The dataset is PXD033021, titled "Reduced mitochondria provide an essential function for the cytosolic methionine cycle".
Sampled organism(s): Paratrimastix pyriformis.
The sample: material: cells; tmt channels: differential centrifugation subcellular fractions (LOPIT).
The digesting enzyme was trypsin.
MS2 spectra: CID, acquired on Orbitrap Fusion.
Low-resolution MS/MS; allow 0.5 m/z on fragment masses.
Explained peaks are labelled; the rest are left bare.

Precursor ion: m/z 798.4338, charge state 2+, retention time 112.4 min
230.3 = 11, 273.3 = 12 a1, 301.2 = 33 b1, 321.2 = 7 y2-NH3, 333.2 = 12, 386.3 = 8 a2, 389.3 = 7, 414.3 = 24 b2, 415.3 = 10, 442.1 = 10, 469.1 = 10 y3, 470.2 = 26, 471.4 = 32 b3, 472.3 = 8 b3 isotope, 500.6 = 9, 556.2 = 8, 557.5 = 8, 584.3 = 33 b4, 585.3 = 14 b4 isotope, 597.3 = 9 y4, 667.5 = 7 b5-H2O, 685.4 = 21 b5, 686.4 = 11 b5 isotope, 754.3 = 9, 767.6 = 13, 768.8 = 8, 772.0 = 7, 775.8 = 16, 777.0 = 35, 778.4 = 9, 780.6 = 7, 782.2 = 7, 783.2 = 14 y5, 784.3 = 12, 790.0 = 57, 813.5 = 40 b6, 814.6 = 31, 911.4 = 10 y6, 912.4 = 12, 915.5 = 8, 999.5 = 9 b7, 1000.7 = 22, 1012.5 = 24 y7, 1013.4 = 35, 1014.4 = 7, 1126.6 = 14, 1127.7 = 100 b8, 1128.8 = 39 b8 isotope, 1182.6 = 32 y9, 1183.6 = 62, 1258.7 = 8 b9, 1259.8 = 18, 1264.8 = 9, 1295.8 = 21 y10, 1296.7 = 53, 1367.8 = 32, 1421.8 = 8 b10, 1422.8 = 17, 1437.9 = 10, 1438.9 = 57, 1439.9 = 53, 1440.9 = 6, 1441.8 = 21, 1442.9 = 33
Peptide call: [TMT6plex]-ALGLTQWQMYR
Assignment confidence: 0.99
Elemental formula: C70[13C]4H115N18[15N]O18S
Mass error: +2.4 ppm
Backbone bonds with an ion: 10 of 10
Protein: DUF214 family protein (PAPYR_256, A0ABQ8UV89)
Taxon: Paratrimastix pyriformis
Neutral mass: 1594.853 Da